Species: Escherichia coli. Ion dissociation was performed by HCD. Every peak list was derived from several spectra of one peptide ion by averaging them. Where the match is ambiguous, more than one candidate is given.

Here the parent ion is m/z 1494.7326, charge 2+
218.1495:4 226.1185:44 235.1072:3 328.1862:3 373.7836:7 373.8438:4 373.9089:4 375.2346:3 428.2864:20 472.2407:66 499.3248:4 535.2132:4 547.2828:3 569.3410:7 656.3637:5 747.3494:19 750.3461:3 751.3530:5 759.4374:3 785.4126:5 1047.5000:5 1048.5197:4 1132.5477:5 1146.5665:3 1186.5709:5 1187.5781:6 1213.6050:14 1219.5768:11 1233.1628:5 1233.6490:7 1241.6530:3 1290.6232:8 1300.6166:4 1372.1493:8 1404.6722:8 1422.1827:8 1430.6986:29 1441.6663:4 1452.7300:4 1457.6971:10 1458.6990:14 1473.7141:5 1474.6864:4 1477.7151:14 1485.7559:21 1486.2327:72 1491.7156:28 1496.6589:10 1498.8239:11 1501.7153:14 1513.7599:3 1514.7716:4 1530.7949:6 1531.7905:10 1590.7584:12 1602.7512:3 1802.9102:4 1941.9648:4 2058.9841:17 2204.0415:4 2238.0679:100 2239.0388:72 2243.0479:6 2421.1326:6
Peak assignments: {"375.23": "y3", "1048.52": "y9", "1290.62": "y11", "1531.79": "y13", "1802.91": "y15", "2204.04": "y19", "569.34": "b5", "656.36": "b6", "785.41": "b7", "1186.57": "b11", "1457.70": "b13", "1213.61": "b21(2+)", "1372.15": "b24(2+)", "1513.76": "y13-H2O", "1514.77": "y13-NH3", "1485.76": "prec-H2O(2+)", "1486.23": "prec-NH3(2+)", "1187.58": "b11 isotope", "1458.70": "b13 isotope"}
Peptide candidates:
#1 RAVIESENSAERDQLLEN[Deamidated]LQEGMEVK (probable)
Modifications: deamidation on N18
Chemical formula: C123H206N36O48S
Monoisotopic mass: 2987.4506 Da
Share of listed intensity explained: 26%
Cleavages seen: 10 of 25
Protein match: Small ribosomal subunit protein bS1 (rpsA, P0AG67)
Organism: Escherichia coli
Residues the ladder does not order: R1-E5, N8-E11, R12-D13, Q14-L15, L16-E17, N18-E21, G22-M23, V25-K26